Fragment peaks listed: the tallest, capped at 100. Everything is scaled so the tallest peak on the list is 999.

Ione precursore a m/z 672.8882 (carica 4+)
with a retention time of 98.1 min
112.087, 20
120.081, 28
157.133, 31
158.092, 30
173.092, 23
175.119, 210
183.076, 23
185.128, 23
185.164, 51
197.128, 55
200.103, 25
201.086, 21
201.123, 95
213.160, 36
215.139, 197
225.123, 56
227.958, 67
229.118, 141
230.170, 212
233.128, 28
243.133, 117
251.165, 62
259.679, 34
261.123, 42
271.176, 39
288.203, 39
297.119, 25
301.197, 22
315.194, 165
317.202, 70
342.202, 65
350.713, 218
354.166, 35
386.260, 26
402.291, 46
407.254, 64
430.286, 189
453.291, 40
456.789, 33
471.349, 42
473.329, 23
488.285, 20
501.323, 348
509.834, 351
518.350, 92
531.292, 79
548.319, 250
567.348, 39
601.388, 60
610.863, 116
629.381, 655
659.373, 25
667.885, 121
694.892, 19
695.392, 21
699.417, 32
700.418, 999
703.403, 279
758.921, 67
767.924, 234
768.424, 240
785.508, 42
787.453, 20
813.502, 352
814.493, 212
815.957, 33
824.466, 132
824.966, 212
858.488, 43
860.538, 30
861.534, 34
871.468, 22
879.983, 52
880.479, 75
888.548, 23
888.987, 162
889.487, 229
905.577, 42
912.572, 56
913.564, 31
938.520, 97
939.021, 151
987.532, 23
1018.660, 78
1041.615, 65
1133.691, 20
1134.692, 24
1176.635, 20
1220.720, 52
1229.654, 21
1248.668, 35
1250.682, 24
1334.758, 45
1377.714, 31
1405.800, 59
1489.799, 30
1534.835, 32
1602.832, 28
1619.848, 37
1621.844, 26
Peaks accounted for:
* 175.12 = y1 +R
* 288.20 = y2 +L
* 548.32 = y4 +PY
* 905.58 = y5 +K[+229.1629]
* 453.29 = y5 2+
* 1018.66 = y6 +L
* 509.83 = y6 2+
* 1133.69 = y7 +D
* 567.35 = y7 2+
* 1220.72 = y8 +S
* 610.86 = y8 2+
* 1334.76 = y9 +N
* 667.89 = y9 2+
* 1405.80 = y10 +A
* 703.40 = y10 2+
* 1534.84 = y11 +E
* 767.92 = y11 2+
* 824.47 = y12 2+ +L
* 888.99 = y13 2+ +E
* 938.52 = y14 2+ +V
* 317.20 = b1 +[+229.1629]-S
* 430.29 = b2 +I
* 501.32 = b3 +A
* 629.38 = b4 +Q
* 700.42 = b5 +A
* 813.50 = b6 +L
* 912.57 = b7 +V
* 1041.62 = b8 +E
* 158.09 = y1-NH3
* 271.18 = y2-NH3
* 531.29 = y4-NH3
* 888.55 = y5-NH3
* 659.37 = y9-NH3 2+
* 694.89 = y10-NH3 2+
* 758.92 = y11-H2O 2+
* 815.96 = y12-NH3 2+
* 879.98 = y13-H2O 2+
* 880.48 = y13-NH3 2+
* 402.29 = a2
* 473.33 = a3
* 601.39 = a4
* 785.51 = a6
* 157.13 = IA-CO internal
* 173.09 = EA-CO internal
* 183.08 = EA-H2O internal
* 185.13 = IA internal
* 185.16 = LV-CO internal
* 200.10 = AQ internal
* 201.09 = EA internal
* 201.12 = VE-CO internal
* 213.16 = LV internal
* 215.14 = EL-CO internal
* 225.12 = EL-H2O internal
* 229.12 = VE internal
* 233.13 = PY-CO internal
* 243.13 = EL internal
* 261.12 = PY internal
* 342.20 = LVE internal
* 471.35 = LK[+229.1629] internal
* 112.09 = Imm-R-NH3
* 230.17 = intact tag
* 695.39 = y10-NH3 2+ iso1
* 768.42 = y11 2+ iso1
* 824.97 = y12 2+ iso1
* 889.49 = y13 2+ iso1
* 939.02 = y14 2+ iso1
* 1134.69 = y7 iso1
Peptide call: [+229.1629]-SIAQALVELEANSDLK[+229.1629]PYLR
ID confidence: 99%
Modified residues: a TMT 6/10/11-plex tag on the N-terminus and a TMT 6/10/11-plex tag on K16
Elemental formula: C115[13C]8H204N28[15N]2O36
Theoretical neutral mass: 2687.5264 Da
Precursor mass error: -1.0 ppm
Share of listed intensity explained: 83%
Bonds covered: 18 of 19

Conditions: Source organism: Drosophila melanogaster. Sample details: material: embryos; time: 18-24 h after egg laying; extract: anti-HA immunoprecipitation; mixed conditions: BRWD3-HA IP and Oregon-R control IP, 3 replicates each. Proteins were cut into peptides with trypsin. Note that the data were acquired on Orbitrap Fusion with HCD fragmentation.